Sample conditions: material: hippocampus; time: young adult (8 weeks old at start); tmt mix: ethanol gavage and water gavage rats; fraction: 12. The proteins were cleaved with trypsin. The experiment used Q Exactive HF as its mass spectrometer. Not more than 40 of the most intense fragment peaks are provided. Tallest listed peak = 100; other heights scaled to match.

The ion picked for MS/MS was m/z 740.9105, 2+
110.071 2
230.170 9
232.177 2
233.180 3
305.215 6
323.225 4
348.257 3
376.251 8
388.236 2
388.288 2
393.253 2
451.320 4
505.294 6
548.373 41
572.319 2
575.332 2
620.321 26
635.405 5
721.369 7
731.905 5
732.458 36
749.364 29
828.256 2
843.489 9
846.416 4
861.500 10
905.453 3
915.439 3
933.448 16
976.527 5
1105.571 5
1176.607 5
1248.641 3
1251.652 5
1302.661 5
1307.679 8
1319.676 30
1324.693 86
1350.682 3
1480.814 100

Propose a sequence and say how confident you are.
(tmtpro)-AEDEPSPK(tmtpro)
Confidence: high

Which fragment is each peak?
1480.814 precursor
548.373 y2
732.458 y4
749.364 b4
620.321 b3
933.448 b6
861.500 y5
843.489 y5-H2O
376.251 b1
721.369 a4
305.215 tag ion
505.294 b2
1105.571 y7
976.527 y6
635.405 y3
731.905 precursor-H2O²⁺
451.320 y1
846.416 b5
905.453 a6
915.439 b6-H2O
348.257 a1